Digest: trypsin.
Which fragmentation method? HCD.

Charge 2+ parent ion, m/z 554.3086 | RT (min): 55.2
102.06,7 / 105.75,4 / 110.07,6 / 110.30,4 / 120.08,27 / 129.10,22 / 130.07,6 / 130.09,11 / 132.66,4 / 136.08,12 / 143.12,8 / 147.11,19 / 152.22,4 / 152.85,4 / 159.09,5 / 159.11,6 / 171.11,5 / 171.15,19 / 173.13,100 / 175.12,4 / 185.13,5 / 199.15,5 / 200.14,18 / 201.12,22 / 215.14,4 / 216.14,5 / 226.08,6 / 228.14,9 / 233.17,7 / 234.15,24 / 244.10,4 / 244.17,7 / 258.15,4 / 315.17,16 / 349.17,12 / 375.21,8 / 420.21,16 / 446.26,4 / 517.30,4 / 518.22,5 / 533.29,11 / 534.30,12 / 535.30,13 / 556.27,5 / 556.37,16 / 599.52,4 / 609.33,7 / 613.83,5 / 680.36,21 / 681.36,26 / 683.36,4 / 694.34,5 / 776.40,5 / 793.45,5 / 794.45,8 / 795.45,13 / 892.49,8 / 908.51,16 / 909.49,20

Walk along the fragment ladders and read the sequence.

Precursor m/z 554.3086 at 2+ works out to 1106.603 Da neutral mass.

For the y series, read from the C-terminus and start from water plus a proton (19.018):
y1 147.11: +128.09 = K
y2 234.15: +87.04 = S
y3 349.17: +115.02 = D
y4 420.21: +71.04 = A
y5 533.29: +113.08 = L/I
y6 680.36: +147.07 = F
y7 793.45: +113.09 = L/I
Whole peptide (MH+) minus the last y ion: 314.16 = a gap consistent with K + W

b-ion series, N-terminus onward, starting at 1.007 (a proton):
b2 201.12: +200.11 = a gap consistent with L/I + S, or T + V
b3 315.17: +114.05 = N

Partial sequence: <200.11>NLFLADSK. Mass does not tell L from I, so L stands for either.

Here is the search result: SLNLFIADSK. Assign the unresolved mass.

200.11 Da is SL, whose residues add up to 200.116.
Total: 1106.597 Da calculated, 1106.603 Da from the precursor.

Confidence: high
Peak identities: 147.11 [y1] | 234.15 [y2] | 349.17 [y3] | 420.21 [y4] | 533.29 [y5] | 680.36 [y6] | 793.45 [y7] | 201.12 [b2] | 315.17 [b3] | 129.10 [y1-H2O] | 130.09 [y1-NH3] | 216.14 [y2-H2O] | 258.15 [y5-H2O++] | 173.13 [a2] | 185.13 [int. IA] | 200.14 [int. LN-CO] | 228.14 [int. LN] | 375.21 [int. NLF] | 120.08 [imm(F)]